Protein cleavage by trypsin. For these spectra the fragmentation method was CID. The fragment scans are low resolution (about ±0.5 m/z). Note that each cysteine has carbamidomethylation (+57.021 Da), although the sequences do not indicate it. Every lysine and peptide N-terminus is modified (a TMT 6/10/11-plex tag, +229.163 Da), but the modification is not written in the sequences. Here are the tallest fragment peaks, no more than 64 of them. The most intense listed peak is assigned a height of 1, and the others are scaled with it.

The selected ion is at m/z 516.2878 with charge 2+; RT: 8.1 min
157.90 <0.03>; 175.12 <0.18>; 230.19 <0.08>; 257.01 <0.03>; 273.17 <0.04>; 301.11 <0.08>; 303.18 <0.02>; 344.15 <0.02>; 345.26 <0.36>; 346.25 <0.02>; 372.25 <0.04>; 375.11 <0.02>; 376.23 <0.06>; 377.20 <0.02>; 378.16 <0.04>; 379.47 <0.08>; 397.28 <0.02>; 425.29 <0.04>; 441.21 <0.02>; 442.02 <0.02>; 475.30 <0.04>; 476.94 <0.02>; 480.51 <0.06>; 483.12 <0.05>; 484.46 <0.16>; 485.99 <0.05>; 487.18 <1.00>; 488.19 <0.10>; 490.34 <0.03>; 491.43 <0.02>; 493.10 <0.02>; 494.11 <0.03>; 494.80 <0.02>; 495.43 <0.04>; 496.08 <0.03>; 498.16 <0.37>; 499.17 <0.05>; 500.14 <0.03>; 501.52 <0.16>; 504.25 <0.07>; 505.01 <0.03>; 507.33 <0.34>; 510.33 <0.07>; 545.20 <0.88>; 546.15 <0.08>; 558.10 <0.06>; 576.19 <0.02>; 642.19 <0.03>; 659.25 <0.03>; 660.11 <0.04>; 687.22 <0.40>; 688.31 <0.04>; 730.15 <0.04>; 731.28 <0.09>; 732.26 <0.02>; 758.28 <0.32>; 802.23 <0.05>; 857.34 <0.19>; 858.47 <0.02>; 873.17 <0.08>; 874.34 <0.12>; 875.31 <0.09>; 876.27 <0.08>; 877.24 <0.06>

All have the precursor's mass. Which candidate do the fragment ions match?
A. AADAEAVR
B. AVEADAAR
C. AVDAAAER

A fits best. Matches among the b and y ions: 13 for A, 4 for B and 5 for C.

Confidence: confident
Assignments:
175.12	y1+
345.26	y3+
545.20	y5+
731.28	y7+
301.11	b1+
372.25	b2+
487.18	b3+
687.22	b5+
758.28	b6+
857.34	b7+
642.19	y6-H2O+
344.15	a2+
659.25	a5+
507.33	precursor-H2O++
488.19	b3+ isotope
546.15	y5+ isotope
688.31	b5+ isotope
732.26	y7+ isotope
858.47	b7+ isotope